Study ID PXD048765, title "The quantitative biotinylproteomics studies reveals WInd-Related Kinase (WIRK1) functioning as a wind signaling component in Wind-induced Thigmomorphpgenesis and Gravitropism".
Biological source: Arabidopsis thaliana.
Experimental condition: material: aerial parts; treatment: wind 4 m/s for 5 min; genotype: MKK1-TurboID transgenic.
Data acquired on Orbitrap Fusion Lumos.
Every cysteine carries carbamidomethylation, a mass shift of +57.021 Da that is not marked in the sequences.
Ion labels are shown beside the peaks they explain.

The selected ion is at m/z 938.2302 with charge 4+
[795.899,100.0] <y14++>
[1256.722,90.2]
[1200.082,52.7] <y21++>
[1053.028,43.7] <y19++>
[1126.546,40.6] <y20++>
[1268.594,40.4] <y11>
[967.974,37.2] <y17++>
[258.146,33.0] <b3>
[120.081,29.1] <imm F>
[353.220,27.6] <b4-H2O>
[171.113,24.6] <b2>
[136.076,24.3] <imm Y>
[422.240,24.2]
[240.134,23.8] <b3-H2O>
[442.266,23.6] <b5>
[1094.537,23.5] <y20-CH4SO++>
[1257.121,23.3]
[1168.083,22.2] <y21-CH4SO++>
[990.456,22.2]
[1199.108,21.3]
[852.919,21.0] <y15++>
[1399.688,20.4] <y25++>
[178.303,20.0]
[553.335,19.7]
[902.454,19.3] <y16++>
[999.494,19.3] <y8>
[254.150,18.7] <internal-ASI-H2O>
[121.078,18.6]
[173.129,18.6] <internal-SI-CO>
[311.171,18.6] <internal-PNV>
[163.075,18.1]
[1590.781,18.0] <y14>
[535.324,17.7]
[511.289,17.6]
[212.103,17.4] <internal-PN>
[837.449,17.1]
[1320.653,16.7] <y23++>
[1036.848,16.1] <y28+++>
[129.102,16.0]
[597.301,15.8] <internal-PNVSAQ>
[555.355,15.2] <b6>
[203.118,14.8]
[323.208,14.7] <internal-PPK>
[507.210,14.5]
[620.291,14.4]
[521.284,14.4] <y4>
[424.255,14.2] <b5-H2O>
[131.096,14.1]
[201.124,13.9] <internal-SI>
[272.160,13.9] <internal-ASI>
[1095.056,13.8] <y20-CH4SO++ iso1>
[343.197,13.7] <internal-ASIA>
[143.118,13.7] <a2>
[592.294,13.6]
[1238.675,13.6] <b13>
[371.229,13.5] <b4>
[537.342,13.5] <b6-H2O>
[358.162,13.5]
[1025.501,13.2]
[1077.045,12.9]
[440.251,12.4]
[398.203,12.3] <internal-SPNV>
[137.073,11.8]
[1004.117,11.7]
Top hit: VASIALSPNVSAQIFM[+15.9949]GLMVNPPKPGDISYDQFAR (very strong)
PTMs: oxidation on M16
Formula: C168H265N43O50S2
Theoretical neutral mass: 3748.8957 Da
Precursor mass error: -1.1 ppm
Explained intensity: 67%
Backbone bonds with an ion: 19 of 34
Source protein: Glutamate--glyoxylate aminotransferase 1 (GGAT1, Q9LR30)
Residues: 320-354
Measured neutral mass: 3748.892 Da